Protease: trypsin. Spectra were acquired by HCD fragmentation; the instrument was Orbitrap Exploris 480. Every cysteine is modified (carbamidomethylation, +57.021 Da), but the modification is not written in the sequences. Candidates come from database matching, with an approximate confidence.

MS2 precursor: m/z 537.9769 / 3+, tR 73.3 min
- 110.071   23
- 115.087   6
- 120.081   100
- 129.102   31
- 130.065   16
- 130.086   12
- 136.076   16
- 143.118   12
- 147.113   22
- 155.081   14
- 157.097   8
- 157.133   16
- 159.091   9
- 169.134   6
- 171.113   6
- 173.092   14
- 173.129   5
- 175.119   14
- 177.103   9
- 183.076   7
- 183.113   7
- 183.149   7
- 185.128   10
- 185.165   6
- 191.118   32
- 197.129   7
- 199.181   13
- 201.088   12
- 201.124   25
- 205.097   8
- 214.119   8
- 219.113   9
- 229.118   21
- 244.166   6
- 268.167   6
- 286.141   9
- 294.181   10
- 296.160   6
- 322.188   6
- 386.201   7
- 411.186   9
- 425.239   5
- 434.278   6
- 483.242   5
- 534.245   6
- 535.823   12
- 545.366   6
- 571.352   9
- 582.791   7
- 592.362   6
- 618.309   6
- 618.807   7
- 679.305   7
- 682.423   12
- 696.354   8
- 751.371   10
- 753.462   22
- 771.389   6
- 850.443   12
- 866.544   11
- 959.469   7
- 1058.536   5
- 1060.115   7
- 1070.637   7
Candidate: EALDLGFIAHLATIK (confident, 99%)
Modifications: none
Formula: C75H122N18O21
Precursor error: +3.5 ppm
Observed mass: 1610.909 Da
Annotation: y1 147.11; y5 545.37; y6 682.42; y7 753.46; y8 866.54; y10 1070.64; y10²⁺ 535.82; y11²⁺ 592.36; b2 201.09; y1-H2O 129.10; y1-NH3 130.09; b2-H2O 183.08; b3-H2O 296.16; b4-H2O 411.19; a2 173.09; int(DLG) 286.14; int(IAH) 322.19; H immonium 110.07; F immonium 120.08